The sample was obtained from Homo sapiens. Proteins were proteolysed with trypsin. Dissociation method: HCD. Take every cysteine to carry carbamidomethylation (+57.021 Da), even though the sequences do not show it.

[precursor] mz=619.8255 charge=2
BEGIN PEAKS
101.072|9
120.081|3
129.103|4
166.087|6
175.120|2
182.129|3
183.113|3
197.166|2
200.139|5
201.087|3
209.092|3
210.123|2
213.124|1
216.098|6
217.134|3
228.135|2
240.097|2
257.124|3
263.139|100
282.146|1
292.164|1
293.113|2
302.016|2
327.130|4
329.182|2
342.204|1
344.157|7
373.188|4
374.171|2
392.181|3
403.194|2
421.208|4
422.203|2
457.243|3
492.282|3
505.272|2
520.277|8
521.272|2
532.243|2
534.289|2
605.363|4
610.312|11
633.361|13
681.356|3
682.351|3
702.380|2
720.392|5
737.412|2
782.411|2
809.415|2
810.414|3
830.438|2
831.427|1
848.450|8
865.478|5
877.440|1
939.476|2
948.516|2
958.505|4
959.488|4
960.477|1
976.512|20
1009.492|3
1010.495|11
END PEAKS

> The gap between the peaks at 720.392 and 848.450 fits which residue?
The spacing of 128.058 matches glutamine (Q), whose residue mass is 128.059.

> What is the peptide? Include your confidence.
KYEVLSQQPF (confidence 99%)

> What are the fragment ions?
101.072: immonium Q | 120.081: immonium F | 166.087: y(1) | 216.098: internal SQ | 257.124: internal QQ | 263.139: y(2) | 292.164: b(2) | 293.113: internal YE | 329.182: internal LSQ | 342.204: internal EVL | 344.157: internal SQQ | 373.188: y(3)-H2O | 374.171: y(3)-NH3 | 392.181: internal YEV | 403.194: b(3)-H2O | 421.208: b(3) | 457.243: internal LSQQ | 492.282: a(4) | 520.277: b(4) | 605.363: a(5) | 633.361: b(5) | 702.380: b(6)-H2O | 720.392: b(6) | 830.438: b(7)-H2O | 831.427: b(7)-NH3 | 848.450: b(7) | 948.516: a(8) | 958.505: b(8)-H2O | 959.488: b(8)-NH3 | 976.512: b(8)